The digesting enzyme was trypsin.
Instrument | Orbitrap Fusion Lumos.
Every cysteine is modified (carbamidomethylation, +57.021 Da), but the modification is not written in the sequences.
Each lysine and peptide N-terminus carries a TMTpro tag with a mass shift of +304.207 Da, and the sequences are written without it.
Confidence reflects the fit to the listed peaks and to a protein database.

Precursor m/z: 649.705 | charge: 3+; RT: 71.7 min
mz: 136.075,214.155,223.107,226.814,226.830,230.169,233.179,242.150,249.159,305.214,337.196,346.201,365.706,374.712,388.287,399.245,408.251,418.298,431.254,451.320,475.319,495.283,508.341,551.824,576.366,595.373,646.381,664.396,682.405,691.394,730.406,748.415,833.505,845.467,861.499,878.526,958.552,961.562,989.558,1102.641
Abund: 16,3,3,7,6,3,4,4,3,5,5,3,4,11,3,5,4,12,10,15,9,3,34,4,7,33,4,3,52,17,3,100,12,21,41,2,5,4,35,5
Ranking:
1. LGTDGLQLYSSGK [firm]
Modified residues: only the fixed ones
Bonds covered: 12 of 12
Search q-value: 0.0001
Order not fixed by the main ion series: none
Fragment assignments: {"imm(Y)": 136.075, "internal LQ-CO": 214.155, "internal LQ": 242.150, "tag ion": 305.214, "b1": 418.298, "y1": 451.320, "b2": 475.319, "y2": 508.341, "b3": 576.366, "y3": 595.373, "y4-H2O": 664.396, "y4": 682.405, "b4": 691.394, "b5-H2O": 730.406, "b5": 748.415, "a6": 833.505, "y5": 845.467, "b6": 861.499, "y6": 958.552, "a7": 961.562, "b7": 989.558, "b8": 1102.641}